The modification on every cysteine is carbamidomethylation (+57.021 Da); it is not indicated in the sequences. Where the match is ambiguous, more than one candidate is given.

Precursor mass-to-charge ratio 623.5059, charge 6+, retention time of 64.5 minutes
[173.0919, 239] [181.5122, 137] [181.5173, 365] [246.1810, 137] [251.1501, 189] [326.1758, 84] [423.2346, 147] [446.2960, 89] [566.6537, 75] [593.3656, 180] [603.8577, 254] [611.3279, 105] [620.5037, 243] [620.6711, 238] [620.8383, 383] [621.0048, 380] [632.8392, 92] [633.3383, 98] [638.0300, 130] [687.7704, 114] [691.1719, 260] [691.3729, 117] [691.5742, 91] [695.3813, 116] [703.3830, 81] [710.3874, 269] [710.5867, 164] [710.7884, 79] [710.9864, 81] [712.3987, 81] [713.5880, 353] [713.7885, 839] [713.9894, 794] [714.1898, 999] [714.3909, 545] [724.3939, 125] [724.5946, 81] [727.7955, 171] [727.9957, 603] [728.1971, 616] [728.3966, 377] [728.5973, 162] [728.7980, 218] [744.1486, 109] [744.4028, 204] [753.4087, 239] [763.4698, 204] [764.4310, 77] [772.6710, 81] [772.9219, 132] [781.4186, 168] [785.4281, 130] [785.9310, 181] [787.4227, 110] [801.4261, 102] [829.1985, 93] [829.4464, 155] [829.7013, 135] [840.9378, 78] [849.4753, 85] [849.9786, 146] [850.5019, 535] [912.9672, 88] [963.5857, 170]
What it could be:
- TAIHLDLYVHTLQFGDTLKFTDDKLSGLFSIVK - 0.99
Modified residues: none
Elemental formula: C174H271N41O50
Theoretical neutral mass: 3734.9923 Da
Intensity explained: 36%
Bonds covered: 17 of 32
Order taken from the database: T1-A2, I3-H4, L5-D6, Y8-T11, L12-Q13, G15-D16, T17-L18, F20-D22, D23-K24, G27-L28, S30-I31, V32-K33
Annotated peaks: y8 = 850.50; p-NH3(6+) 13C = 620.84; p-NH3(6+) 13C2 = 621.00; y11(2+) = 603.86; p-H2O(6+) = 620.50; b2 = 173.09; b13(2+) = 753.41; p-NH3(6+) = 620.67; y20(3+) = 744.40; y7 = 763.47; y14(2+) 13C = 785.93; y5 = 593.37; y9 = 963.59; b4 = 423.23; y15(2+) 13C = 849.98; y2 = 246.18; y17(3+) = 638.03; y14(2+) = 785.43; y19(3+) = 695.38; b6-H2O = 633.34; b11(2+) = 632.84; y4 = 446.30; b16(2+) = 912.97; y15(2+) = 849.48; b6(2+) = 326.18; y13-NH3(2+) = 703.38; b7 = 764.43; y15(3+) = 566.65

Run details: The sample derives from Chlamydomonas reinhardtii. Sample details: strain: CC-4422 (dhc1b-3, mt+); genotype: dhc1b-3 temperature-sensitive dynein-2 heavy chain mutant; material: cilia; treatment: 34 °C for 10 hours, in situ DSSO cross-linking; medium: Tris-acetate-phosphate (TAP); extract: DSSO cross-linked peptides, size exclusion chromatography fraction; fraction: SEC B2. For digestion, trypsin was used. Mass spectrometer: Orbitrap Eclipse.